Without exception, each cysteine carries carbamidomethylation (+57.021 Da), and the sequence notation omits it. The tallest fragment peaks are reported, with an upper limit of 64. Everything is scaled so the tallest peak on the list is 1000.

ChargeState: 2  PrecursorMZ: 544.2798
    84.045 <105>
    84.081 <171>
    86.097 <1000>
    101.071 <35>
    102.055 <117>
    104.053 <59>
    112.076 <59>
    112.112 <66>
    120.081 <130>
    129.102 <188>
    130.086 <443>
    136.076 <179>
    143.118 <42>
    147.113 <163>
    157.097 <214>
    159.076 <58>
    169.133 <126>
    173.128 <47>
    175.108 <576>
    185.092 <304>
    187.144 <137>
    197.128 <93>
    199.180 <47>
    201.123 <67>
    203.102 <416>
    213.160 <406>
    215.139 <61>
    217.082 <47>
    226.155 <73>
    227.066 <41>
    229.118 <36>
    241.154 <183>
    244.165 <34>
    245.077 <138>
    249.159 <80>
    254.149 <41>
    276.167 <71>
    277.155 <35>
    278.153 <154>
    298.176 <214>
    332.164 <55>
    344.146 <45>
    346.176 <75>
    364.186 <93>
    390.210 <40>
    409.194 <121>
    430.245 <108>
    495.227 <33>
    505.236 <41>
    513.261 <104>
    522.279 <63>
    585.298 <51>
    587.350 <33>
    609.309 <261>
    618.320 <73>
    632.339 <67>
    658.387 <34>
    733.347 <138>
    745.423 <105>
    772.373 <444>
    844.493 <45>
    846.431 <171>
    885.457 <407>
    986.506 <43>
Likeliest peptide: TTLYSLMMK (0.99)
Molecular formula: C48H82N10O14S2 | Intensity explained: 66% | Source protein: Rho guanine nucleotide exchange factor 10 (ARHGEF10, O15013) | Neutral mass: 1086.545 Da
Identified fragments:
* 147.113 = y1 +K
* 278.153 = y2 +M
* 409.194 = y3 +M
* 522.279 = y4 +L
* 609.309 = y5 +S
* 772.373 = y6 +Y
* 885.457 = y7 +L
* 986.506 = y8 +T
* 203.102 = b2 +TT
* 129.102 = y1-H2O
* 130.086 = y1-NH3
* 185.092 = b2-H2O
* 298.176 = b3-H2O
* 175.108 = a2
* 173.128 = internal SL-CO
* 187.144 = internal TL-CO
* 197.128 = internal TL-H2O
* 201.123 = internal SL
* 215.139 = internal TL
* 249.159 = internal LY-CO
* 277.155 = internal LY
* 332.164 = internal SLM
* 346.176 = internal LYS-H2O
* 364.186 = internal LYS
* 495.227 = internal YSLM
* 84.081 = K-NH3 immonium
* 86.097 = L/I immonium
* 104.053 = M immonium
* 136.076 = Y immonium

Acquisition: The sample under study is from Homo sapiens. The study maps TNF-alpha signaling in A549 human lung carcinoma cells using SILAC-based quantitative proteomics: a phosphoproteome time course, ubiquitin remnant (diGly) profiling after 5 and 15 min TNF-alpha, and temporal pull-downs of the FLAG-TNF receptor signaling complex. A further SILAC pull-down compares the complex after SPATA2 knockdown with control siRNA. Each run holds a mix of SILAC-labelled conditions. Experimental condition: strain: A549; material: cells; treatment: TNF-alpha; extract: FLAG-TNF receptor complex pull-down, in-gel digestion; method: SILAC labelling; fraction: 2. Proteins were proteolysed with trypsin. Fragmentation was carried out by HCD.